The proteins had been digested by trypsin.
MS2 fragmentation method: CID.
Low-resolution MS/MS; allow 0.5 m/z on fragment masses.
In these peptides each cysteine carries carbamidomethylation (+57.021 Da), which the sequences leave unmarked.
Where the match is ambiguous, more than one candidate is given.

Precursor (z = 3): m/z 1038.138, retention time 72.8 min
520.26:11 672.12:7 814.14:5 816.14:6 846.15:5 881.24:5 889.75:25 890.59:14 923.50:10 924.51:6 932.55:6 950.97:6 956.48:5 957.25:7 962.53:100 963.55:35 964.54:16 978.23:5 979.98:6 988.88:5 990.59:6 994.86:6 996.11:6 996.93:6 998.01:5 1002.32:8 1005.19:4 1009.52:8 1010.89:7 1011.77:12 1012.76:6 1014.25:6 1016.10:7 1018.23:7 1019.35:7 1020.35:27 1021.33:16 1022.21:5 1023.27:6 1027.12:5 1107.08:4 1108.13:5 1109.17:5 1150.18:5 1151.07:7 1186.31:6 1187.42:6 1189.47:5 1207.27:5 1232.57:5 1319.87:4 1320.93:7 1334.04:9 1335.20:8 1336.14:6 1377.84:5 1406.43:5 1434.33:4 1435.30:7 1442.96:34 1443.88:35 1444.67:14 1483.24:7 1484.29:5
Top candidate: NLPSYCTDHMDPTSCFFPQNLINNVK
Confidence: very strong
PTMs: only the fixed ones; Chemical formula: C135H202N36O43S3; Measured neutral mass: 3111.392 Da; Order not shown by the fragments: N1-L2, P3-F17, P18-Q19, N20-K26
Peak assignments: 962.53 = y(24)^3+, 1442.96 = y(24)^2+, 520.26 = y(9)^2+, 923.50 = a(8), 1150.18 = b(19)^2+